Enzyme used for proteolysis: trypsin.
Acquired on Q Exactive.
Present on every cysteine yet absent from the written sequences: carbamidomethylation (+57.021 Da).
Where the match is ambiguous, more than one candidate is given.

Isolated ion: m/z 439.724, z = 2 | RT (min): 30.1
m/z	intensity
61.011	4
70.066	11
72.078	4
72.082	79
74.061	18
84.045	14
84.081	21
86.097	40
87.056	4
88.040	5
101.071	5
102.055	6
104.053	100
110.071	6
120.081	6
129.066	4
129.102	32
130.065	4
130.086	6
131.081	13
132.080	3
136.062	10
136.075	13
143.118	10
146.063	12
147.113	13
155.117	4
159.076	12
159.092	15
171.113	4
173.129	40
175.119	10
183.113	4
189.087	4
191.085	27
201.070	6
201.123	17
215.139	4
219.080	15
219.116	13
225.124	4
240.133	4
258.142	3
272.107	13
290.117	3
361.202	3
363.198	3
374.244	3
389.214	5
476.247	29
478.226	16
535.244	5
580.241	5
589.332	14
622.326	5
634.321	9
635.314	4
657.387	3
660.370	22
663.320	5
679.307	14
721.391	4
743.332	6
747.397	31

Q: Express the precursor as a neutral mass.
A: 877.433 Da, the result of (m/z minus 1.00728) times 2.

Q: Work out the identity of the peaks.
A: 84.045 immonium Q-NH3 | 84.081 immonium K-NH3 | 86.097 immonium L/I | 101.071 immonium Q | 104.053 immonium M | 129.102 y1-H2O | 130.086 y1-NH3 | 147.113 y1 | 191.085 a2 | 201.070 b2-H2O | 219.080 b2 | 258.142 y2-NH3 | 272.107 b3-H2O | 290.117 b3 | 389.214 y4 | 476.247 y5 | 589.332 y6 | 660.370 y7 | 747.397 y8

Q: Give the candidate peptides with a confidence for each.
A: MSALSGGQK
Conf.: firm